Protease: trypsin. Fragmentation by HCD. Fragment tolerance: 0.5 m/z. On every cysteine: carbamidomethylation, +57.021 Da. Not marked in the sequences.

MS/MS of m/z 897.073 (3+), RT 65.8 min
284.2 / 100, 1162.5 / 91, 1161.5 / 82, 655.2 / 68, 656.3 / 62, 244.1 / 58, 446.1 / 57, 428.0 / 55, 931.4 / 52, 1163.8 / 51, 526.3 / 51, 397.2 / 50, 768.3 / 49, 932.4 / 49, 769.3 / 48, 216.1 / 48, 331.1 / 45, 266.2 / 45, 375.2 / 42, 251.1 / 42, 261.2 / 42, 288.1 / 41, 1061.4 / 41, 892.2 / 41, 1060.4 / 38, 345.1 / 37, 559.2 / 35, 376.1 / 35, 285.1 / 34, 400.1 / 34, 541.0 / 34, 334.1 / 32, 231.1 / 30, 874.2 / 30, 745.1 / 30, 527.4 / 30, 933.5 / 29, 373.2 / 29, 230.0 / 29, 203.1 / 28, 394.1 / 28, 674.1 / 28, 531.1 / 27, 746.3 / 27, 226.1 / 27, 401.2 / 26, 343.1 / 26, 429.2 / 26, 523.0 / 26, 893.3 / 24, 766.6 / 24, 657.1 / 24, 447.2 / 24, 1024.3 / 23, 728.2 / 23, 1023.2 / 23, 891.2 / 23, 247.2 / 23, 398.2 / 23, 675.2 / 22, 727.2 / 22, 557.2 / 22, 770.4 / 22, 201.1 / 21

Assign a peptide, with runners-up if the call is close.
TGGDDLDAFMENVYTEYIEELHK (99%)

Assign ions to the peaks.
216.1 -> b3 | 284.2 -> y2 | 331.1 -> b4 | 373.2 -> b8(2+) | 397.2 -> y3 | 446.1 -> b5 | 447.2 -> b5 iso1 | 526.3 -> y4 | 559.2 -> b6 | 655.2 -> y5 | 674.1 -> b7 | 727.2 -> b8-H2O | 768.3 -> y6 | 891.2 -> precursor-H2O(3+) | 892.2 -> b9 | 893.3 -> b9 iso1 | 931.4 -> y7 | 1023.2 -> b10 | 1060.4 -> y8 | 1161.5 -> y9

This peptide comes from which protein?
Putative toxin YopC (yopC, O31935), residues 94 to 116.

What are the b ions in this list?
b3, b4, b5, b6, b7, b8, b9 and b10.

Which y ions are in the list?
y2, y3, y4, y5, y6, y7, y8 and y9.